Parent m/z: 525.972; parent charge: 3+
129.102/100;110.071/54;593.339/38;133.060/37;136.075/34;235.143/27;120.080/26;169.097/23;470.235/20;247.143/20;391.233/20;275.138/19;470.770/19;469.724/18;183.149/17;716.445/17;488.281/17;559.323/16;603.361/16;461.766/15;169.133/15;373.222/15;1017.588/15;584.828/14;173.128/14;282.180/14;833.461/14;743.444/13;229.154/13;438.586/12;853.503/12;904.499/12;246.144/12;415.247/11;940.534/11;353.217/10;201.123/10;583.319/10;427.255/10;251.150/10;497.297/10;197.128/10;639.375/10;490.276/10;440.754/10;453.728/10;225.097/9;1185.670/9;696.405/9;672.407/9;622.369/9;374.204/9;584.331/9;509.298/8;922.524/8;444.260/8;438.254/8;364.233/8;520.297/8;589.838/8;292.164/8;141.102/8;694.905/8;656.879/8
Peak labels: imm H (110.07), y11 2+ (593.34), y1 (133.06), imm Y (136.08), int(PA) (169.10), y4 (470.24), b3 (391.23), b2-NH3 (275.14), b4 (488.28), b5 (559.32), int(PAIAHL) (603.36), int(VP-CO) (169.13), b3-H2O (373.22), y9 (1017.59), y11-NH3 2+ (584.83), int(SL-CO) (173.13), int(PAI) (282.18), y7 (833.46), b7 (743.44), y8 (904.50), y2 (246.14), int(PAIA) (353.22), int(SL) (201.12), y5 (583.32), int(HL) (251.15), b9 2+ (497.30), int(VP) (197.13), int(PAIAH) (490.28), b8 2+ (440.75), int(HS) (225.10), y11 (1185.67), y6 (696.41), b6 (672.41), b11 2+ (622.37), b3-NH3 (374.20), y11-H2O 2+ (584.33), y9 2+ (509.30), int(HLI) (364.23), p-NH3 3+ (520.30), b2 (292.16), int(PA-CO) (141.10), b12-H2O 2+ (656.88)
Peptide matches:
1. KYVPAIAHLIHSLN (almost certain)
Bond coverage: 12 of 13; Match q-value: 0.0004; Observed mass: 1574.894 Da; Order not shown by the fragments: K1-Y2

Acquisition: Source species: Homo sapiens. HLA class I (W6/32) and class II (Tü39, L243) peptide complexes immunoaffinity purified from tissue; peptides analysed by reversed-phase nanoLC-MS/MS on LTQ Orbitrap, five technical replicates per sample; Proteome Discoverer search, unspecific cleavage, 5% FDR. Protease digestion: not performed. The instrument was LTQ Orbitrap, and the fragmentation method was HCD.